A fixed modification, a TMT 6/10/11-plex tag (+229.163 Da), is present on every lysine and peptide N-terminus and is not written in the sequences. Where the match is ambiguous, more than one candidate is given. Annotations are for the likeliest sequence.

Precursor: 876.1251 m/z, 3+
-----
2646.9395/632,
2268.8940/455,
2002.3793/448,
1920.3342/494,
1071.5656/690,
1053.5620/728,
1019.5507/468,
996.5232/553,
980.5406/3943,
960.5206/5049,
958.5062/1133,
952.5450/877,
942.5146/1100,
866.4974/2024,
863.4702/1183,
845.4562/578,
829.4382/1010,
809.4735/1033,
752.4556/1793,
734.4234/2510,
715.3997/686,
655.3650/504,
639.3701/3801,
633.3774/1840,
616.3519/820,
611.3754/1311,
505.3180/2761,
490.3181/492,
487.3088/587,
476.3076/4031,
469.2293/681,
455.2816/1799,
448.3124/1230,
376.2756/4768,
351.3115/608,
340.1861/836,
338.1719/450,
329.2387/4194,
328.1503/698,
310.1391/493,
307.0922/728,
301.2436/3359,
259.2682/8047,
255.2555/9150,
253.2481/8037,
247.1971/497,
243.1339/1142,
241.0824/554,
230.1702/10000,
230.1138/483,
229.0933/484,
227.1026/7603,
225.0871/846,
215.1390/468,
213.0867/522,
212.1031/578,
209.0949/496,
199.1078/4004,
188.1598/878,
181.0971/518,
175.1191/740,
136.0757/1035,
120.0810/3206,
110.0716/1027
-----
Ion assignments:
230.1702,whole tag
376.2756,y1
120.0810,imm. F
455.2816,b3
942.5146,b7
136.0757,imm. Y
829.4382,b6
1053.5620,b8-H2O
1071.5656,b8
715.3997,b5
490.3181,y2
ID: GPAPYNLEVPTYSFLEENK - 90%
Mods: only the fixed ones
Elemental formula: C116[13C]8H186N24[15N]2O36
Theoretical neutral mass: 2625.3732 Da
Precursor error: -7.5 ppm
Matched intensity: 21%
Cleavages seen: 7 of 18
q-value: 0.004
Protein: quinol--cytochrome-c reductase (KIW84_033120, A0A9D4XW23)
Protein positions: 286-304
Order taken from the database: G1-A3, P4-Y5, V9-E17

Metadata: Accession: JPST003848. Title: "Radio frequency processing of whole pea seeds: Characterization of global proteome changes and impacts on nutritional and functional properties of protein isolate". The sample comes from Lathyrus oleraceus subsp. oleraceus. The sample: material: seed protein isolate. Enzyme used for proteolysis: trypsin. Acquired on Q Exactive.